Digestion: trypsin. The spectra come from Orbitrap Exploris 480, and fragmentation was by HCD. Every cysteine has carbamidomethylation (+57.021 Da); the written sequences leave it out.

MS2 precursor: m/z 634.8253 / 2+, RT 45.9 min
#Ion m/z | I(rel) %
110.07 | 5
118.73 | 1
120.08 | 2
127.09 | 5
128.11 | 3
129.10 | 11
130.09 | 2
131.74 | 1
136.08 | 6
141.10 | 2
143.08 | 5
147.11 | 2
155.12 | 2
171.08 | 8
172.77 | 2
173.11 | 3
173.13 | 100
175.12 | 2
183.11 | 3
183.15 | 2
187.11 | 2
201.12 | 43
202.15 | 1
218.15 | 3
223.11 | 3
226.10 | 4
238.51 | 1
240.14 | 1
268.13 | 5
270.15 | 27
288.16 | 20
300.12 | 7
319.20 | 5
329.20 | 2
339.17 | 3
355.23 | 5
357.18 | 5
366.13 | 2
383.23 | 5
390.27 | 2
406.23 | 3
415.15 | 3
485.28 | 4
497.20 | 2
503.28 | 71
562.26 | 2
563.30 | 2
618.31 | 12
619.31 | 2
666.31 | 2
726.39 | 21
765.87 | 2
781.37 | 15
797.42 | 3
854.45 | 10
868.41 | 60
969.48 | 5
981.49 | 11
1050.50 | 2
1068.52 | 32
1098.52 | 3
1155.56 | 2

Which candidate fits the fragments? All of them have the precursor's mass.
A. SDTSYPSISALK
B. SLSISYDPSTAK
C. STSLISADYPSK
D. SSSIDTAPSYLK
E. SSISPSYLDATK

(B)
A count of matched b and y ions gives 1 for A, 12 for B, 1 for C, 1 for D and 5 for E.

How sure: confident
Peak labels: 129.10 -> y1-H2O | 130.09 -> y1-NH3 | 136.08 -> imm Y | 147.11 -> y1 | 173.13 -> a2 | 183.11 -> b2-H2O | 201.12 -> b2 | 218.15 -> y2 | 270.15 -> b3-H2O | 288.16 -> b3 | 300.12 -> int DPS | 319.20 -> y3 | 357.18 -> int PSTA | 366.13 -> int SYD | 383.23 -> b4-H2O | 406.23 -> y4 | 485.28 -> y5-H2O | 503.28 -> y5 | 618.31 -> y6 | 781.37 -> y7 | 868.41 -> y8 | 981.49 -> y9 | 1068.52 -> y10